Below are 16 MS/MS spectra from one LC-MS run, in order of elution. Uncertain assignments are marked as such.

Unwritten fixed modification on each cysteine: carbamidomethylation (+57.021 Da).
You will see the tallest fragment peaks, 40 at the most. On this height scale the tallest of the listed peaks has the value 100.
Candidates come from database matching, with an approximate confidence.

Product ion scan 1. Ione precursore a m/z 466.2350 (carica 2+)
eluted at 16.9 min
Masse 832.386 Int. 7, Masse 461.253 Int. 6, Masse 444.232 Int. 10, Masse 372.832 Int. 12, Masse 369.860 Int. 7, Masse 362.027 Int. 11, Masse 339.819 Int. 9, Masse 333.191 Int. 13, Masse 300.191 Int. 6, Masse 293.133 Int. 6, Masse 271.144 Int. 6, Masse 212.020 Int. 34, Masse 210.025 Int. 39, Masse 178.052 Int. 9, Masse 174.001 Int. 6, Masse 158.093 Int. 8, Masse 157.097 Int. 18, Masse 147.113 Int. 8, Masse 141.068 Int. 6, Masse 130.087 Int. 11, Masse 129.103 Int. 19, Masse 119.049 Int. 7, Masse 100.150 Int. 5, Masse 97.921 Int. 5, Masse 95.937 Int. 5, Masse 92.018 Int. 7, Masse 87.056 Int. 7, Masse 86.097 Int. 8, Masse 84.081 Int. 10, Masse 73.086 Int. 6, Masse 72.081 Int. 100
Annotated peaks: 72.081 = imm. V, 129.103 = a2, 157.097 = b2, 333.191 = y2, 130.087 = y1-NH3, 84.081 = imm. K-NH3, 444.232 = y3-NH3, 147.113 = y1, 87.056 = imm. N, 832.386 = y7, 271.144 = b3, 461.253 = y3, 73.086 = imm. V 13C
Putative peptide: VGNAEQWK - high, 99%

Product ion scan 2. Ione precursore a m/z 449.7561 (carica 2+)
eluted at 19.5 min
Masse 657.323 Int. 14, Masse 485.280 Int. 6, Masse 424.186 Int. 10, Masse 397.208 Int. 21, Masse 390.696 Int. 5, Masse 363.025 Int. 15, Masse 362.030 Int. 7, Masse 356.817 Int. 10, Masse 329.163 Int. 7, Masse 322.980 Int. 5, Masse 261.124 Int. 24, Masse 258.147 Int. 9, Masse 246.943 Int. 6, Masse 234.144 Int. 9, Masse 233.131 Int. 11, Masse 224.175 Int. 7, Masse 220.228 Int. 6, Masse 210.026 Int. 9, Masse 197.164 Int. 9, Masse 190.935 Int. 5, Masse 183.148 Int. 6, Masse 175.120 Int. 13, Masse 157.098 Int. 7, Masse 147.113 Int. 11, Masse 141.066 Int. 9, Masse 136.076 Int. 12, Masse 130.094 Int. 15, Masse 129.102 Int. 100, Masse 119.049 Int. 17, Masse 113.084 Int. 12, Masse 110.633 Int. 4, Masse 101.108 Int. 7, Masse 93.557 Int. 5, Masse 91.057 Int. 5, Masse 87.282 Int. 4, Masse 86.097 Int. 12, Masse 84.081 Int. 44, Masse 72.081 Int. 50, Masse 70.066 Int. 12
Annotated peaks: 129.102 = y1-H2O, 84.081 = imm. K-NH3, 397.208 = y3, 657.323 = y5, 86.097 = imm. L/I, 70.066 = imm. P, 136.076 = imm. Y, 147.113 = y1, 424.186 = internal PYY, 234.144 = y2, 224.175 = b2-H2O, 101.108 = a1, 329.163 = y5 2+, 485.280 = b4-NH3
Putative peptide: KLPYYSK - fairly high, 95%

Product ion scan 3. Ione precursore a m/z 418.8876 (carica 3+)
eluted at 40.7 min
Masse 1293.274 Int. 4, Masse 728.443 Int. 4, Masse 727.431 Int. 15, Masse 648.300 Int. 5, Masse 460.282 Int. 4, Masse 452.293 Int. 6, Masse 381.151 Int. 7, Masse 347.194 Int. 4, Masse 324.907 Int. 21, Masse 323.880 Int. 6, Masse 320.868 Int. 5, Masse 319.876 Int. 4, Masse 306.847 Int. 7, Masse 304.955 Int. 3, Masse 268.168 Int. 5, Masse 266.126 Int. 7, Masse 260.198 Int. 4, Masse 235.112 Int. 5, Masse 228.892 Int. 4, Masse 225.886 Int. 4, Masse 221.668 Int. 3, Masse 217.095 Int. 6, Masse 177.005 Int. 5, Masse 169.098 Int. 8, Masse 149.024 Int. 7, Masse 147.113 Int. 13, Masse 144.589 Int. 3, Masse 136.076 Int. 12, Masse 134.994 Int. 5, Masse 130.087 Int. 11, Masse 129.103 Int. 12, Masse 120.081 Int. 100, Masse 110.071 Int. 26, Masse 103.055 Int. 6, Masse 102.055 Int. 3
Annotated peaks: 120.081 = imm. F, 110.071 = imm. H, 727.431 = y7, 147.113 = y1, 129.103 = y1-H2O, 130.087 = y1-NH3, 169.098 = internal PA, 381.151 = internal DGAH, 266.126 = internal GAH, 268.168 = internal PAV, 235.112 = a2, 460.282 = y4, 347.194 = y3, 102.055 = imm. E
Putative peptide: FDGAHPAVLAEK - fairly high, 90%

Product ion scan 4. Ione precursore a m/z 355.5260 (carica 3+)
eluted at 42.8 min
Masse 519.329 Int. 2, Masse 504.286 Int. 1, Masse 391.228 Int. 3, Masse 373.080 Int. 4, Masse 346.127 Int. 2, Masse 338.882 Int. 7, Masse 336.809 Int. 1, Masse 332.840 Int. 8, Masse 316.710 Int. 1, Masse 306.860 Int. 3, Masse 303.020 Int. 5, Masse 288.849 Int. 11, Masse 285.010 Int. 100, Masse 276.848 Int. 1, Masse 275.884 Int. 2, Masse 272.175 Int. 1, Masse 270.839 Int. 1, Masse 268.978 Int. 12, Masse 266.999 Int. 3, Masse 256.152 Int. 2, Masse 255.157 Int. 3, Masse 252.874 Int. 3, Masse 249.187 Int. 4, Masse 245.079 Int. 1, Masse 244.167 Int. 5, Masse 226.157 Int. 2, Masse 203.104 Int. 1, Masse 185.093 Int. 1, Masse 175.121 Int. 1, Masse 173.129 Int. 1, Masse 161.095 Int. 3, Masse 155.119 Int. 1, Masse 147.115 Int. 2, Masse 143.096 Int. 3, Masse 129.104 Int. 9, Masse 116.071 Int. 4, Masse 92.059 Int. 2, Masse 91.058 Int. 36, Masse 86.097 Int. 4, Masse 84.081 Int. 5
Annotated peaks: 129.104 = y1-H2O, 244.167 = y2, 84.081 = imm. K-NH3, 86.097 = imm. L/I, 391.228 = y3, 161.095 = a2, 147.115 = y1, 519.329 = y4, 316.710 = y5 2+
Putative peptide: STEDIKFPK - fairly high, 90%

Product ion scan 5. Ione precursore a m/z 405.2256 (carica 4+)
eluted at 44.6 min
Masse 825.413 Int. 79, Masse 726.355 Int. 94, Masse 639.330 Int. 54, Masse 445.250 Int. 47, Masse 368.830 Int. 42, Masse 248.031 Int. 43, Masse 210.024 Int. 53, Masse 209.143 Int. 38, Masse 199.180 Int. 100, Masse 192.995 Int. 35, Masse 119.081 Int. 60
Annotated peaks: 199.180 = a2, 726.355 = y7, 639.330 = y6, 445.250 = y4
Putative peptide: LITQSLHVSGHGNVR - low, 60%

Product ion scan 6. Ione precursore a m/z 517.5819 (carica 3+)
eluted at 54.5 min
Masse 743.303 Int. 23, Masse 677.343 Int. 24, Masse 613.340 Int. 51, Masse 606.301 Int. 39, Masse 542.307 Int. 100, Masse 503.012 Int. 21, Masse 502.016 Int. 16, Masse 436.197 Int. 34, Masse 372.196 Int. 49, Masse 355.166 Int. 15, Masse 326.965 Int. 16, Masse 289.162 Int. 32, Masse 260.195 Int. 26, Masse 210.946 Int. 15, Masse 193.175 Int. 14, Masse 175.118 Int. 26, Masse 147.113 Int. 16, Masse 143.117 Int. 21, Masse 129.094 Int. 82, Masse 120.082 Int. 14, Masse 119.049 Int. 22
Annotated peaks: 542.307 = y6-CH4SO, 613.340 = y7-CH4SO, 372.196 = y4-CH4SO, 606.301 = y6, 436.197 = y4, 289.162 = y3, 175.118 = y1, 677.343 = y7, 743.303 = b6-H2O
Putative peptide: EDMKEQLAGLM(+15.99)GGR - fairly high, 90%

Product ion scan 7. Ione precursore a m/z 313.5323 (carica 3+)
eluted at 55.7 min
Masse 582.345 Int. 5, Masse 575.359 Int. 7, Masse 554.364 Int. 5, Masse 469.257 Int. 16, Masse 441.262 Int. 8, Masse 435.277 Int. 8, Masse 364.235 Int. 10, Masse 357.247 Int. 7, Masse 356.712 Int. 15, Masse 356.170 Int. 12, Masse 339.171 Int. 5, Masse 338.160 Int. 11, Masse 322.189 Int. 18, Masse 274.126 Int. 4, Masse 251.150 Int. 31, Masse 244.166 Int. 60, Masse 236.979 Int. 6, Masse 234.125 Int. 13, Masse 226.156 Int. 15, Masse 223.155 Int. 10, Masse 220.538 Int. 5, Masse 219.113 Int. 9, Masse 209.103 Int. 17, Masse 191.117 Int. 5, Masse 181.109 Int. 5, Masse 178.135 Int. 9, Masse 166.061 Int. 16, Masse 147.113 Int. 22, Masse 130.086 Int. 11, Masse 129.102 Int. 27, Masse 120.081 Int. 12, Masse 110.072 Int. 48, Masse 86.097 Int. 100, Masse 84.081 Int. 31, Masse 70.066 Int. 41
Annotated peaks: 86.097 = imm. L/I, 244.166 = y2, 110.072 = imm. H, 70.066 = imm. P, 251.150 = internal LH, 84.081 = imm. K-NH3, 129.102 = y1-H2O, 147.113 = y1, 322.189 = internal LHA, 209.103 = internal HA, 469.257 = internal LHAF, 226.156 = y2-H2O, 356.712 = y6 2+, 120.081 = imm. F, 356.170 = internal HAF, 130.086 = y1-NH3, 364.235 = b3, 223.155 = internal LH-CO, 219.113 = internal AF, 435.277 = b4, 575.359 = y5, 357.247 = y3, 191.117 = internal AF-CO, 181.109 = internal HA-CO, 582.345 = b5
Putative peptide: LLHAFLPK - high, 99%

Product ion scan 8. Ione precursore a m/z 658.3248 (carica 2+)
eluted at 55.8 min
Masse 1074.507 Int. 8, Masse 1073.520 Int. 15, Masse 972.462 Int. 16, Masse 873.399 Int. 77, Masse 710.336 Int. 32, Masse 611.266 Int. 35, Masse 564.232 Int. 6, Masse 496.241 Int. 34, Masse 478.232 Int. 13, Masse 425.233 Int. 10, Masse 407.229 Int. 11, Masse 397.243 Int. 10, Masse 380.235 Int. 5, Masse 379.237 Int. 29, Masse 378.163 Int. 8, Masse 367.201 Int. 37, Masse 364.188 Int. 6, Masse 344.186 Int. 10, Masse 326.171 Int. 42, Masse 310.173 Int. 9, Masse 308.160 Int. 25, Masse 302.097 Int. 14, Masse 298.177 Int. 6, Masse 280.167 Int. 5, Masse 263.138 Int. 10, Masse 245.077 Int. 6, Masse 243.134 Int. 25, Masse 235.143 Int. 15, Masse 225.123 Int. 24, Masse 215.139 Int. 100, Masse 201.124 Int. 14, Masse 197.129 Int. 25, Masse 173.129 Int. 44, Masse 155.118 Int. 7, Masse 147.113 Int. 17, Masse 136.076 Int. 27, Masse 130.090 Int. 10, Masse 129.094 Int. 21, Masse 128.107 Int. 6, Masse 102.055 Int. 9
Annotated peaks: 215.139 = a2, 873.399 = y7, 173.129 = internal TV-CO, 326.171 = b3-H2O, 367.201 = y3, 611.266 = y5, 496.241 = y4, 710.336 = y6, 136.076 = imm. Y, 243.134 = b2, 225.123 = b2-H2O, 147.113 = y1, 972.462 = y8, 1073.520 = y9, 235.143 = internal VY-CO, 201.124 = internal TV, 302.097 = internal DEG, 478.232 = y4-H2O, 263.138 = internal VY, 425.233 = b4-H2O, 344.186 = b3, 310.173 = y2, 102.055 = a1, 378.163 = internal YVD, 245.077 = internal DE, 364.188 = internal TVY
Putative peptide: ELTVYVDEGYK - high, 99%

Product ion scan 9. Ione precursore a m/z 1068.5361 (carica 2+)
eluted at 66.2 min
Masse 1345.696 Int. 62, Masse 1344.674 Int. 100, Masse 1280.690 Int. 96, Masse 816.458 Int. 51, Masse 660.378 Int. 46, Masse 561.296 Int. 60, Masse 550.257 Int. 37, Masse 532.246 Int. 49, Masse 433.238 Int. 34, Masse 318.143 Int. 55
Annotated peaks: 1344.674 = y15, 1280.690 = y15-CH4SO, 561.296 = y7, 816.458 = y10, 532.246 = b5-H2O, 660.378 = y8, 550.257 = b5, 433.238 = y5
Putative peptide: DVSFTIEPGQM(+15.99)VGVVGATGAGK - fairly high, 90%

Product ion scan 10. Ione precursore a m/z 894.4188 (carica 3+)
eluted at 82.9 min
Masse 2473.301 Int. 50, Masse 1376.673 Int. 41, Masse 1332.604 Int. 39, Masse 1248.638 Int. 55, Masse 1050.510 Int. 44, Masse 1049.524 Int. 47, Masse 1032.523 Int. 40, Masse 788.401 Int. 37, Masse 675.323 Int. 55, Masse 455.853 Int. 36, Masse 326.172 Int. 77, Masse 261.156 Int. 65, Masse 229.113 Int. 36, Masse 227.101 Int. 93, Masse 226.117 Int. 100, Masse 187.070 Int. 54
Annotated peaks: 226.117 = b3-H2O, 261.156 = y2, 675.323 = y5, 1049.524 = y8, 1332.604 = b13, 788.401 = y6
Putative peptide: ATADGEVDLNAFQHYNFLNNWNK - low, 60%

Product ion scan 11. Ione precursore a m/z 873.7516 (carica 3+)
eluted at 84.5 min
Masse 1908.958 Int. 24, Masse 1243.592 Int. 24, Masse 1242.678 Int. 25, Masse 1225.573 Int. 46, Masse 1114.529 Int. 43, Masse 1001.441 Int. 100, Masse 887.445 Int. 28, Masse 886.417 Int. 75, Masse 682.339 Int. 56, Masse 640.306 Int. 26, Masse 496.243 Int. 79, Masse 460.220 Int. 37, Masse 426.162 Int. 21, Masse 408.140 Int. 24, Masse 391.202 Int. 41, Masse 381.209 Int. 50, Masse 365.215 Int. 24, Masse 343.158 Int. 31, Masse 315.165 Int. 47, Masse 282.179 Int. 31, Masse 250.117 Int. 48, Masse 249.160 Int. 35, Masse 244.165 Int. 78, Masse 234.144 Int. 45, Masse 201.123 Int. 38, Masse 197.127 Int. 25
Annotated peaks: 1001.441 = y9, 496.243 = y4, 886.417 = y8, 682.339 = y6, 381.209 = y3, 315.165 = b3, 1225.573 = y11-NH3, 234.144 = y2, 1114.529 = y10, 201.123 = b2, 460.220 = b4-H2O
Putative peptide: SLNYLETPDSGSIQIDGFSVDFSK - fairly high, 90%

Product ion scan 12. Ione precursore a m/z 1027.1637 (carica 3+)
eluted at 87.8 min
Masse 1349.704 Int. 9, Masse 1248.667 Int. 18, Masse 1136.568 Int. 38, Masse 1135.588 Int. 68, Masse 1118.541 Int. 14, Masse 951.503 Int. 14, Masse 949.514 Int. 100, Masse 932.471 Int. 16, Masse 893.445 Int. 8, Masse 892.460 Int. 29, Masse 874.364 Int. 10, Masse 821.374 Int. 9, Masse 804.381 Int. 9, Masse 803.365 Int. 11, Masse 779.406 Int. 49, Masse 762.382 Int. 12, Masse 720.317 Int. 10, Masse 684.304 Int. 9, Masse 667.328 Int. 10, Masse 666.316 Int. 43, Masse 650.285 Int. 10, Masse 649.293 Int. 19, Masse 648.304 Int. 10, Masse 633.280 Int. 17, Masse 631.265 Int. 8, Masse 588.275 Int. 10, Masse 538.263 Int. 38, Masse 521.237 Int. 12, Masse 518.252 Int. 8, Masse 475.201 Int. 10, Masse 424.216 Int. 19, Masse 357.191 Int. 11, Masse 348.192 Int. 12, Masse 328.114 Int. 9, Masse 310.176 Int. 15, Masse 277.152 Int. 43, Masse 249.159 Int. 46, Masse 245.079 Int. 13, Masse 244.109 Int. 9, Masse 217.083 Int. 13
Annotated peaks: 949.514 = y8, 1135.588 = y9, 779.406 = y6, 249.159 = a2, 666.316 = y5, 277.152 = b2, 538.263 = y4, 649.293 = y5-NH3, 424.216 = y3, 1248.667 = y10, 633.280 = b6-H2O, 932.471 = y8-NH3, 310.176 = y2, 1118.541 = y9-NH3, 245.079 = internal DE, 217.083 = internal SE, 521.237 = y4-NH3, 762.382 = y6-NH3, 348.192 = b3, 357.191 = internal LWG, 720.317 = b7-H2O, 821.374 = b8-H2O, 1349.704 = y11, 244.109 = internal WG
Putative peptide: YLASESSTASTSTVDETTLWGLLQNNYK - fairly high, 90%

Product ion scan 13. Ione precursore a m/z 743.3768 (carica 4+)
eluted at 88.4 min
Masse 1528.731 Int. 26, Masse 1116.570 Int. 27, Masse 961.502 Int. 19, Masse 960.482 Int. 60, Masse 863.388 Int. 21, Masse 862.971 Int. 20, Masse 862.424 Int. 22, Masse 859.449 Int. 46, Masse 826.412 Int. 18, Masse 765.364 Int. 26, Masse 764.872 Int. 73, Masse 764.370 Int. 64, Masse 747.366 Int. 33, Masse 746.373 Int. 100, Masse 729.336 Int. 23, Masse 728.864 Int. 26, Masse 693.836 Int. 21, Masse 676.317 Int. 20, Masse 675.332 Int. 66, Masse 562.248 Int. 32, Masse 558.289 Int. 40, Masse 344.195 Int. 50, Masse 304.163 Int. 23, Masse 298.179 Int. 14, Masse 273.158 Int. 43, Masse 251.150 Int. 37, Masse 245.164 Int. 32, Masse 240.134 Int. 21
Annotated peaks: 746.373 = y6, 764.872 = b13 2+ 13C, 675.332 = y5, 764.370 = b13 2+, 960.482 = y8, 859.449 = y7, 251.150 = b2, 562.248 = y4, 1116.570 = y10, 728.864 = b12 2+, 304.163 = y2, 729.336 = y6-NH3, 862.424 = b15 2+, 240.134 = internal AAP
Putative peptide: HLEFFNTHPYVAAPVMGVTLALEEER - fairly high, 90%

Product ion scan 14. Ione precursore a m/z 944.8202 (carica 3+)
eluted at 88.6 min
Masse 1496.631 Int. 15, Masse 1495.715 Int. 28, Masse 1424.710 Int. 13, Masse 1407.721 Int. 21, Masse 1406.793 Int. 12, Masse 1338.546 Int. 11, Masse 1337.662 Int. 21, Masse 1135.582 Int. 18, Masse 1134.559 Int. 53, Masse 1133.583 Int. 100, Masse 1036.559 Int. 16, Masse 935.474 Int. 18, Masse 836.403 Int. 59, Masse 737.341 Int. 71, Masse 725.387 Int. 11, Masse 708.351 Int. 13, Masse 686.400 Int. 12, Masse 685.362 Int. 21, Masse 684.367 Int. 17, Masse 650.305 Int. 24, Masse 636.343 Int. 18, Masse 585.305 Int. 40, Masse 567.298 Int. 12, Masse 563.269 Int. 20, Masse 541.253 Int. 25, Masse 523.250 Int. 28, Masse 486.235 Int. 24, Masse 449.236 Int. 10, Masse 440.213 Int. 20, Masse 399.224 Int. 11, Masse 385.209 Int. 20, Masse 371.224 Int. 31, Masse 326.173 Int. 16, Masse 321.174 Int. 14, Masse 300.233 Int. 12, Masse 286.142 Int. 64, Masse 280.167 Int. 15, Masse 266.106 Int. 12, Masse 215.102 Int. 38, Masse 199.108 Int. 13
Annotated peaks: 1133.583 = y11, 737.341 = y7, 286.142 = b3, 836.403 = y8, 585.305 = b5, 215.102 = b2, 1495.715 = y15, 650.305 = y6, 486.235 = internal DAIW, 1337.662 = y13, 440.213 = internal PIDN, 563.269 = y5, 935.474 = y9, 684.367 = b6, 326.173 = internal PID, 321.174 = y3, 1424.710 = y14, 199.108 = internal PT, 567.298 = y11 2+, 399.224 = b4, 449.236 = y4
Putative peptide: VDAIWVPIDNTIASGFPTVVSSNQSSK - high, 99%

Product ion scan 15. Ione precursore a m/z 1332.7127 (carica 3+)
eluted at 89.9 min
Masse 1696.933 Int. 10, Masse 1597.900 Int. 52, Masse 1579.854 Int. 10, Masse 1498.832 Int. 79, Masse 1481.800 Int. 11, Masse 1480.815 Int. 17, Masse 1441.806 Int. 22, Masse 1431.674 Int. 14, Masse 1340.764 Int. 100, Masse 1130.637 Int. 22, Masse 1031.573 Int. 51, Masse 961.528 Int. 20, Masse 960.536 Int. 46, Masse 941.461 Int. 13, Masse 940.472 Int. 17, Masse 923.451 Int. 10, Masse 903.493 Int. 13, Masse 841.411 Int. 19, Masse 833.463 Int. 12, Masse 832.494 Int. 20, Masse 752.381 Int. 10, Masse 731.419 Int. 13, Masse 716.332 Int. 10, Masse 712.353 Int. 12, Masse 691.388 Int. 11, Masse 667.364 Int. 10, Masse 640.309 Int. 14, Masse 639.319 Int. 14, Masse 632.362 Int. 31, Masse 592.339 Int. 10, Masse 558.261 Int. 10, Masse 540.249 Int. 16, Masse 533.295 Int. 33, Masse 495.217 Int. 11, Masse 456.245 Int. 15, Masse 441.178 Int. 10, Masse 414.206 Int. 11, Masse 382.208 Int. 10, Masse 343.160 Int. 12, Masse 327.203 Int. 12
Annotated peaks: 1340.764 = y14, 1498.832 = y16, 1597.900 = y17, 1031.573 = y11, 960.536 = y10, 533.295 = y5, 632.362 = y6, 1441.806 = y15, 1130.637 = y12, 832.494 = y8, 841.411 = b8, 1480.815 = y16-H2O, 940.472 = b9, 456.245 = b4, 1431.674 = b13, 731.419 = y7, 343.160 = internal NVE, 712.353 = b7, 327.203 = b3, 1481.800 = y16-NH3, 923.451 = b9-NH3
Putative peptide: LNVEAGQEVTFNEVVLVGGENTVVGTPLVAGATVVGTVEK - fairly high, 90%

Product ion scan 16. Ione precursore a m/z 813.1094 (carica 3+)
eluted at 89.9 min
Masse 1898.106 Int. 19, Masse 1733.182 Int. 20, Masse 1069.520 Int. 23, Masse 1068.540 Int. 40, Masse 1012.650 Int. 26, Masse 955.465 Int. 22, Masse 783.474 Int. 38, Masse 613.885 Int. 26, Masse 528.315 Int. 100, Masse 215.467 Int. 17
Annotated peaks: 528.315 = y5, 1068.540 = b9, 783.474 = y8, 955.465 = b8
Putative peptide: RPEDIENTLQMTLLGVVPNLGK - low, 60%

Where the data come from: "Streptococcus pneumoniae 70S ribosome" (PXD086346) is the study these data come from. The biological material was derived from Streptococcus pneumoniae TIGR4. The study checks for ribosomal protein bL27 and its N-terminal processing in purified 70S ribosomes of Streptococcus pneumoniae. Ribosomes from wild-type TIGR4 are compared with those from a TIGR4 mutant lacking the Prp protease, one run each. Conditions of this sample: strain: TIGR4; material: purified 70S ribosome; genotype: wild type; extract: in-gel trypsin digest, three gel slices. Cleaved with trypsin. Data acquired on Q Exactive HF.